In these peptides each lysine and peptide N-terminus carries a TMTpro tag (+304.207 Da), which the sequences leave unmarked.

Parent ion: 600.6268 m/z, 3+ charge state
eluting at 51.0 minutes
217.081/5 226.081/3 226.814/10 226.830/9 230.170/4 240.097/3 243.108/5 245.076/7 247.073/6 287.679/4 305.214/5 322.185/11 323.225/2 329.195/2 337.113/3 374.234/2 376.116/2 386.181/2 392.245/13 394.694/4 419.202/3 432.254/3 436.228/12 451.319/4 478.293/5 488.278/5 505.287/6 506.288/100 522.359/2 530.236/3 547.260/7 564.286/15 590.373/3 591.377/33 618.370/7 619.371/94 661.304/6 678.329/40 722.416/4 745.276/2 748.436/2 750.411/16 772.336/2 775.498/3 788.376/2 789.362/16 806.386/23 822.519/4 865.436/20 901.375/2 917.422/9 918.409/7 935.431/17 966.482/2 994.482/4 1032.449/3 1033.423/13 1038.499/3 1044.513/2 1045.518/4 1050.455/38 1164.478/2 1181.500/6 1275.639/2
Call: SNLMDEQNQNFR - firm
Molecular formula: C68[13C]7H119N21[15N]2O26S; Theoretical neutral mass: 1798.8593 Da; Error: -0.4 ppm; Matched intensity: 84%; Bonds covered: 10 of 11; Protein match: Hypthetical protein (Bd2100, Q6MLB4); Protein's organism: Bdellovibrio bacteriovorus; Observed mass: 1798.859 Da; Stretches of unproven order: F11-R12
Identified fragments:
| m/z | ion |
|---|---|
| 322.185 | y2 |
| 436.228 | y3 |
| 564.286 | y4 |
| 678.329 | y5 |
| 806.386 | y6 |
| 935.431 | y7 |
| 1050.455 | y8 |
| 1181.500 | y9 |
| 392.245 | b1 |
| 506.288 | b2 |
| 619.371 | b3 |
| 750.411 | b4 |
| 865.436 | b5 |
| 994.482 | b6 |
| 419.202 | y3-17 |
| 547.260 | y4-17 |
| 661.304 | y5-17 |
| 789.362 | y6-17 |
| 917.422 | y7-18 |
| 918.409 | y7-17 |
| 1032.449 | y8-18 |
| 1033.423 | y8-17 |
| 1164.478 | y9-17 |
| 488.278 | b2-18 |
| 478.293 | a2 |
| 591.377 | a3 |
| 722.416 | a4 |
| 966.482 | a6 |
| 217.081 | int DE-28 |
| 243.108 | int QN |
| 245.076 | int DE |
| 247.073 | int MD |
| 376.116 | int MDE |
| 305.214 | cleaved tag |

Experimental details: Species of origin: Bdellovibrio bacteriovorus HD100. Digestion of the proteins employed trypsin. The peptides were measured on Orbitrap Fusion Lumos.